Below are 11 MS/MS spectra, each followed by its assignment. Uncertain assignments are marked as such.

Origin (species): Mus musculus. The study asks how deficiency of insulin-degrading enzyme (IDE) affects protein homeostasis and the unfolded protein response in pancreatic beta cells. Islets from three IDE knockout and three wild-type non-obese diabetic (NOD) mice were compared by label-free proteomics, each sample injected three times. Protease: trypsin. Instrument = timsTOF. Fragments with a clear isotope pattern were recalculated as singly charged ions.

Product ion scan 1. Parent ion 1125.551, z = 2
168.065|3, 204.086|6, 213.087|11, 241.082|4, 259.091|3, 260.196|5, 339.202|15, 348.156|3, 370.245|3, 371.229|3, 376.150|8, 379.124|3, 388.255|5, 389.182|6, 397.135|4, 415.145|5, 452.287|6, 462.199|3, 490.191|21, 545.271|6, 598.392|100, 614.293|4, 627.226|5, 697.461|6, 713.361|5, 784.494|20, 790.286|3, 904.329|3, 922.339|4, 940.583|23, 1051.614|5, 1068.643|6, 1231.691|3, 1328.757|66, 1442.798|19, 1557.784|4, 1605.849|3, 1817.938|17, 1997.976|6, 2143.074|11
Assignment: EESSPDYNPYQGVSVPLQLK [99%]
Explained peaks:
* 213.09 = PD internal
* 241.08 = b2-H2O
* 259.09 = b2
* 260.20 = y2
* 339.20 = PLQ internal
* 370.25 = y3-H2O
* 371.23 = y3-NH3
* 376.15 = PDY internal
* 388.26 = y3
* 389.18 = PYQ internal
* 415.15 = b4-H2O
* 452.29 = PLQL internal
* 490.19 = PDYN internal
* 545.27 = PYQGV internal
* 598.39 = y5
* 627.23 = b6-H2O
* 697.46 = y6
* 784.49 = y7
* 790.29 = b7-H2O
* 904.33 = b8-H2O
* 922.34 = b8
* 940.58 = y9
* 1051.61 = y10-NH3
* 1068.64 = y10
* 1231.69 = y11
* 1328.76 = y12
* 1442.80 = y13
* 1605.85 = y14
* 1817.94 = y16

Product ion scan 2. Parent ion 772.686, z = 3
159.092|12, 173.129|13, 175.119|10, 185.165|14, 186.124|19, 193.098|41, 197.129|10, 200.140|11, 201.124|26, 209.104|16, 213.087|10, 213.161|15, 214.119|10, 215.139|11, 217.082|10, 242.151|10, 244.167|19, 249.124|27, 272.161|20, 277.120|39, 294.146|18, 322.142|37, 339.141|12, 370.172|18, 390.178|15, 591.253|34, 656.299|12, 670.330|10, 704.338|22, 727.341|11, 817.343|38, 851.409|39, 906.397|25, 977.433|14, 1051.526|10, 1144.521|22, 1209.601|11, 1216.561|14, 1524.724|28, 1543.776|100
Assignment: YTPSNESGAAASESLFISNHAY [60%]
Explained peaks:
* 390.18 = y3
* 591.25 = y5
* 704.34 = y6
* 851.41 = y7
* 1051.53 = y9

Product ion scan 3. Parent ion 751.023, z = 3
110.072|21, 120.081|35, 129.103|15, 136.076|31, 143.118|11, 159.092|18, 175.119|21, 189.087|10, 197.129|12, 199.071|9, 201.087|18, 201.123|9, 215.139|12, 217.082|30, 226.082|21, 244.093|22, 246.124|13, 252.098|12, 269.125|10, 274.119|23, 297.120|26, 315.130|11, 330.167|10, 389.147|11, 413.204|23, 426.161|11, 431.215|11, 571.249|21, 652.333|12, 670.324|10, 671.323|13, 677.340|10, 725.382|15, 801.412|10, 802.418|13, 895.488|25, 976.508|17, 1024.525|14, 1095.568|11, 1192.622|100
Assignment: ENAEVSWDQPAEGLHNWIR [90%]
Explained peaks:
* 110.07 = H immonium
* 159.09 = W immonium
* 175.12 = y1
* 201.09 = AE internal
* 226.08 = b2-H2O
* 244.09 = b2
* 246.12 = SW-CO internal
* 274.12 = SW internal
* 297.12 = b3-H2O
* 315.13 = b3
* 389.15 = SWD internal
* 426.16 = b4-H2O
* 652.33 = y11-NH3++
* 725.38 = y5
* 895.49 = y7
* 1024.53 = y8
* 1095.57 = y9
* 1192.62 = y10

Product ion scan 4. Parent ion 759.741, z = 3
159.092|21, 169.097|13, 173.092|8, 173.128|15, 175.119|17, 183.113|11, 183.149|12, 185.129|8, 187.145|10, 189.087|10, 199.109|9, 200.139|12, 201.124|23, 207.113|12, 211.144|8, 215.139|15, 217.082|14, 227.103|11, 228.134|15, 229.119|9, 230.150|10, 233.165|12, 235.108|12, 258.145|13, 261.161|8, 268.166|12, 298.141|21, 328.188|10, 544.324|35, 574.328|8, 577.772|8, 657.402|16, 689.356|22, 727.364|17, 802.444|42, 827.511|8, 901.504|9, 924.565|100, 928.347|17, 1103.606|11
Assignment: SEPEAPGSALSVDLPGLLGQLAR [90%]
Explained peaks:
* 175.12 = y1
* 189.09 = a2
* 217.08 = b2
* 268.17 = LPG internal
* 298.14 = PEA internal
* 328.19 = VDL internal
* 544.32 = y5
* 657.40 = y6
* 827.51 = y8
* 924.57 = y9

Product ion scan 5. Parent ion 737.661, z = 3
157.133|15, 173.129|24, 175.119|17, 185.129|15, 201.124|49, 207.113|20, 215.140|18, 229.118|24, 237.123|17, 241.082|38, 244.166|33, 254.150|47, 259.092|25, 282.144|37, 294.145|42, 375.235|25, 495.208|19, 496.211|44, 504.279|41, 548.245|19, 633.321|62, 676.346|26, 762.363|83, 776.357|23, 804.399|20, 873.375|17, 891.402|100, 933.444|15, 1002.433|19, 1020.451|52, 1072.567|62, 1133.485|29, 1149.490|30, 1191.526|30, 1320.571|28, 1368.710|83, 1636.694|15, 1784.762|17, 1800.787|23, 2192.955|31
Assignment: QGLLEMM[Oxidation]EQDSENKAC[Carbamidomethyl]SPK [30%]; else QGLLEM[Oxidation]MEQDSENKAC[Carbamidomethyl]SPK [30%]
Localization is not certain.
Explained peaks, taking the likeliest candidate:
* 244.17 = y2
* 282.14 = b3-NH3
* 804.40 = y7
* 933.44 = y8
* 1191.53 = b10

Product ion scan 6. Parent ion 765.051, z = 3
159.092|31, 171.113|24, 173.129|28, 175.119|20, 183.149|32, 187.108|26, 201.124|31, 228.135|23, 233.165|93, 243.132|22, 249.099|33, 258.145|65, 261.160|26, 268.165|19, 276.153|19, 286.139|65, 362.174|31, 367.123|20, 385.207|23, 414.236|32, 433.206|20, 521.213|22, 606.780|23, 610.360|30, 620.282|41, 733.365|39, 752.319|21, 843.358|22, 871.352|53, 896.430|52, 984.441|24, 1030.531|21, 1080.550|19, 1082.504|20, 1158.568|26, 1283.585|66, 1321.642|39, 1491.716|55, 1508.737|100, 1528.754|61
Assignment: FLGPLSDELYQEDFHLLEK [90%]
Explained peaks:
* 233.17 = a2
* 258.15 = y2-H2O
* 261.16 = b2
* 268.17 = LGP internal
* 276.15 = y2
* 896.43 = b15++
* 1030.53 = y8
* 1158.57 = y9
* 1321.64 = y10

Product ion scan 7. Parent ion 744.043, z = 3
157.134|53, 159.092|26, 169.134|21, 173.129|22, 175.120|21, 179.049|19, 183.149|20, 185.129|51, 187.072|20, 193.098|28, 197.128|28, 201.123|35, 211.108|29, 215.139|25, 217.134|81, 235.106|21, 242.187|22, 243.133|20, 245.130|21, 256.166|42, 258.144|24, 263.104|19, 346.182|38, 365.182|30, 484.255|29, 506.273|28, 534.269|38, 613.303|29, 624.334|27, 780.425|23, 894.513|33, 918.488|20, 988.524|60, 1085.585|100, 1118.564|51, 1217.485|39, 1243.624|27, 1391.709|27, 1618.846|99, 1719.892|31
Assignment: ALPGGLDAIITEGGENFSQGQR [60%]
Explained peaks:
* 157.13 = a2
* 175.12 = y1
* 185.13 = b2
* 624.33 = b7

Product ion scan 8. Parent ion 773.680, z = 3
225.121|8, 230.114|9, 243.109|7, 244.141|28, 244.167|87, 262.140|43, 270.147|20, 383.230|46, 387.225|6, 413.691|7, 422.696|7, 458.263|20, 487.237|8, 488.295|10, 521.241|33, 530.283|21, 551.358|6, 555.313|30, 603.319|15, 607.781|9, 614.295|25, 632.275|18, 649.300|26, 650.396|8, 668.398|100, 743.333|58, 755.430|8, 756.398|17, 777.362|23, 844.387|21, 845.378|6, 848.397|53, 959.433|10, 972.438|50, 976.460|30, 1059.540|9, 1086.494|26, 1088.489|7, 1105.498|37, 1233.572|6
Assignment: RSPGSEETQNQEQAQQC[Carbamidomethyl]VDK [99%]
Explained peaks:
* 230.11 = TQ internal
* 243.11 = QN internal
* 244.14 = b2
* 262.14 = y2
* 413.69 = b8-H2O++
* 422.70 = b8++
* 521.24 = y4
* 607.78 = b11++
* 614.30 = b6
* 632.28 = y5-NH3
* 649.30 = y5
* 743.33 = b7
* 777.36 = y6
* 844.39 = b8
* 848.40 = y7
* 959.43 = y8-NH3
* 972.44 = b9
* 976.46 = y8
* 1086.49 = b10
* 1088.49 = y9-NH3
* 1105.50 = y9
* 1233.57 = y10

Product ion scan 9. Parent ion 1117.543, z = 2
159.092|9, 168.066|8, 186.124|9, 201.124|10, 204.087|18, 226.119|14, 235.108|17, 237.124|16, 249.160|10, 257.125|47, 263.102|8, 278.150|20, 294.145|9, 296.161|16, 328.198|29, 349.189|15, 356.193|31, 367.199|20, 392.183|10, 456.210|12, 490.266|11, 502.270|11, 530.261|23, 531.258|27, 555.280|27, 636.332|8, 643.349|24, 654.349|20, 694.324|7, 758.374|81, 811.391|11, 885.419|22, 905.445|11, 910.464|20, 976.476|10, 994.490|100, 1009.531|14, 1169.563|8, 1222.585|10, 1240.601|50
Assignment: no peptide assigned

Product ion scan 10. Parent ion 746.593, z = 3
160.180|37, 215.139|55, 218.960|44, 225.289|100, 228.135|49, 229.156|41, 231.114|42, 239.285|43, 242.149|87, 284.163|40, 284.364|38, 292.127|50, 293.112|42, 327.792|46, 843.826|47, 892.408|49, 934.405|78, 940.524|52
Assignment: no reliable match

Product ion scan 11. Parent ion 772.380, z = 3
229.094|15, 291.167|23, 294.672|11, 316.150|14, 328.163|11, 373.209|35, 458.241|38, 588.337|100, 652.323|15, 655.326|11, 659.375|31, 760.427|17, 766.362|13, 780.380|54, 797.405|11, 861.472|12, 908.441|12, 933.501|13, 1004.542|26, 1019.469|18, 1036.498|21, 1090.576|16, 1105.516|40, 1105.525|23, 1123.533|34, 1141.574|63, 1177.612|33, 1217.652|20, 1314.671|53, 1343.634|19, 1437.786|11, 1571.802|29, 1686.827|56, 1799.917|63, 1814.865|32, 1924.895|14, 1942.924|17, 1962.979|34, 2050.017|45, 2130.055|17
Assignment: unassigned